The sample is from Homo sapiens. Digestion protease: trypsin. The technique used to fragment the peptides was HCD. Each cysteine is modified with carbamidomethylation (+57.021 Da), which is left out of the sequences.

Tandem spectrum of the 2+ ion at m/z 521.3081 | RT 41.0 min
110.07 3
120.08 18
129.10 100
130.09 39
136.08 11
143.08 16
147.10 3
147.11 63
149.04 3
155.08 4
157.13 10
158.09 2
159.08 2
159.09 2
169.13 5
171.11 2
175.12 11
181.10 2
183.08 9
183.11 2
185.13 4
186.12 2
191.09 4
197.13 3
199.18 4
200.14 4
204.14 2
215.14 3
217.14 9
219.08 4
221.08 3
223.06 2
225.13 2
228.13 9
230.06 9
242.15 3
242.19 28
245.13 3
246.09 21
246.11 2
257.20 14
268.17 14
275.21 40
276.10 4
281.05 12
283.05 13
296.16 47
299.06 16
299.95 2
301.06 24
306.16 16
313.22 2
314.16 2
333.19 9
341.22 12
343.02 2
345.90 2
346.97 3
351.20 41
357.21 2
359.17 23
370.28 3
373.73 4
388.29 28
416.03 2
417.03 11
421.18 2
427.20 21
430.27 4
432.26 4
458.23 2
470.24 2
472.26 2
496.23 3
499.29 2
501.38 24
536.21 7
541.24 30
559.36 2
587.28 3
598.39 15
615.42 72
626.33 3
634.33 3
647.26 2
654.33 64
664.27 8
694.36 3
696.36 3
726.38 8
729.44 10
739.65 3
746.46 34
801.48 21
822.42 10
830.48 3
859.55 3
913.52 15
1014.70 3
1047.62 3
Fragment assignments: 147.11 (y1+), 275.21 (y2+), 388.29 (y3+), 501.38 (y4+), 615.42 (y5+), 746.46 (y6+), 373.73 (y6++), 430.27 (y7++), 183.08 (b2+), 296.16 (b3+), 427.20 (b4+), 541.24 (b5+), 654.33 (b6+), 129.10 (y1-H2O+), 130.09 (y1-NH3+), 257.20 (y2-H2O+), 370.28 (y3-H2O+), 598.39 (y5-NH3+), 729.44 (y6-NH3+), 155.08 (a2+), 268.17 (a3+), 157.13 (internal AL-CO), 185.13 (internal AL), 200.14 (internal NI-CO), 217.14 (internal LM-CO), 228.13 (internal NI), 242.19 (internal LK), 245.13 (internal LM), 246.09 (internal MN), 341.22 (internal NIL), 359.17 (internal LMN), 472.26 (internal LMNI)
Top hit: [Gln->pyro-Glu]-QALMNILKK
How sure: high
Modified residues: cyclisation to pyroglutamate on the N-terminus
Chemical formula: C47H84N12O12S
Calculated monoisotopic mass: 1040.6052 Da
Precursor error: -3.4 ppm
Backbone bonds with an ion: 7 of 8
Protein match: Ribitol-5-phosphate xylosyltransferase 1 (RXYLT1, Q9Y2B1)
Position in protein: 283-291
Observed mass: 1040.602 Da
Order not shown by the fragments: Q1-A2